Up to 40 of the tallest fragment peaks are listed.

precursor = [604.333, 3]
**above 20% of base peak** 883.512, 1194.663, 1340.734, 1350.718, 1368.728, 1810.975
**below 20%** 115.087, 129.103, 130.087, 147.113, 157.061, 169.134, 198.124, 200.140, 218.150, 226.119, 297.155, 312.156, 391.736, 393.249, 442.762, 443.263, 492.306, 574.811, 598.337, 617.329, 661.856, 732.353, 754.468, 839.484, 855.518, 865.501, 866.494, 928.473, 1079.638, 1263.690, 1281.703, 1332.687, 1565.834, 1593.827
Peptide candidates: {"RRPVVSSTPVDSSPQAK": "very strong"}
Mods: none; Formula: C76H131N25O26; Calculated mass: 1809.9697 Da; Matched intensity: 89%; Bonds covered: 8 of 16; Protein: Translation initiation factor IF-2 (infB, A0AA87TFZ0); Position in protein: 74-90; Observed mass: 1809.977 Da; Residues whose order the peaks leave open: R1-S7, P9-V10, P14-Q15
Labelled peaks:
- y1, 147.113
- y2, 218.150
- y4, 443.263
- y6, 617.329
- y7, 732.353
- y9, 928.473
- b7++, 391.736
- b8, 883.512
- b10, 1079.638
- b11, 1194.663
- b12, 1281.703
- b13, 1368.728
- b15, 1593.827
- y1-H2O, 129.103
- y1-NH3, 130.087
- y2-H2O, 200.140
- b4-NH3, 492.306
- b8-H2O, 865.501
- b8-NH3, 866.494
- b12-H2O, 1263.690
- b13-H2O, 1350.718
- a8, 855.518
- a13, 1340.734
- a15, 1565.834
- prec-H2O+++, 598.337
- prec, 1810.975
- internal-PQ-CO, 198.124
- internal-PQ, 226.119
- internal-PQA, 297.155
- internal-PVD, 312.156

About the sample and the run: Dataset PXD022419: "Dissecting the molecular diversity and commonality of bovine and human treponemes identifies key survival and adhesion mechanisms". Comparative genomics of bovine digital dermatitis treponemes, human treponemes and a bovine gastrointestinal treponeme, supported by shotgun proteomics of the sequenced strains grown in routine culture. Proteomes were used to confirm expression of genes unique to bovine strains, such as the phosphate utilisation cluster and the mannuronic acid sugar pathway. Experimental condition: material: cell pellet. Cleaved with trypsin. The instrument in this experiment was Q Exactive.